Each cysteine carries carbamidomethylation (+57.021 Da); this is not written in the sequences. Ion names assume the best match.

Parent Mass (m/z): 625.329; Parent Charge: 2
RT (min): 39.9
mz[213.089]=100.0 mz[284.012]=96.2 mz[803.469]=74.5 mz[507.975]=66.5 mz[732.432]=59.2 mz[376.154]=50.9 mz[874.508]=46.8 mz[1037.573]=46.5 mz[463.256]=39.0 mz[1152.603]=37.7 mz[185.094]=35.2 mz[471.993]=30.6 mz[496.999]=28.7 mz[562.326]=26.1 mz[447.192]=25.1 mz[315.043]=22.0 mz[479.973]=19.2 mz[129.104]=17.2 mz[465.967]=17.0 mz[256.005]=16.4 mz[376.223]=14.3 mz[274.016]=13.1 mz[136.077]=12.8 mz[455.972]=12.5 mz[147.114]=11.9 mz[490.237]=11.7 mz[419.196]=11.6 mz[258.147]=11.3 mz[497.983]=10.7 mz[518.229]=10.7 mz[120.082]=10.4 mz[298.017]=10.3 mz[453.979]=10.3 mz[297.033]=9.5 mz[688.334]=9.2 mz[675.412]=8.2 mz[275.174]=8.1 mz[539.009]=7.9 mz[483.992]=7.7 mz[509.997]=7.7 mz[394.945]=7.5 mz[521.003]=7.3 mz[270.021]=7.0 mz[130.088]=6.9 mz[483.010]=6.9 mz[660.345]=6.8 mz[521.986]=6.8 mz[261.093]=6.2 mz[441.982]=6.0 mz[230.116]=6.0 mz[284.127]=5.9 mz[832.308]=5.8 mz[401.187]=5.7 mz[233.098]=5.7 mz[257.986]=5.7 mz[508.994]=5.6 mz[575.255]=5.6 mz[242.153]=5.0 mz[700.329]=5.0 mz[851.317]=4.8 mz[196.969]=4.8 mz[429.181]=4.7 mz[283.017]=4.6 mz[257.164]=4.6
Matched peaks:
147.11,y1+ +K
275.17,y2+ +Q
376.22,y3+ +T
463.26,y4+ +S
562.33,y5+ +V
675.41,y6+ +L
732.43,y7+ +G
803.47,y8+ +A
874.51,y9+ +A
1037.57,y10+ +Y
1152.60,y11+ +D
213.09,b2+ +PD
376.15,b3+ +Y
447.19,b4+ +A
518.23,b5+ +A
575.26,b6+ +G
688.33,b7+ +L
129.10,y1-H2O+
130.09,y1-NH3+
257.16,y2-H2O+
258.15,y2-NH3+
429.18,b4-H2O+
185.09,a2+
419.20,a4+
490.24,a5+
660.35,a7+
230.12,int. TQ
242.15,int. AGL
136.08,Imm-Y
Interpretation: PDYAAGLVSTQK (confidence 99%)
Modifications: none
Monoisotopic mass: 1248.6350 Da
Explained intensity: 59%
Cleavages seen: 11 of 11
Protein: Negative elongation factor A (NELFA, Q9H3P2)
Residues: 298-309
Species: Homo sapiens
Observed mass: 1248.643 Da

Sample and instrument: The sample material stems from Homo sapiens. MS2 fragmentation method: HCD.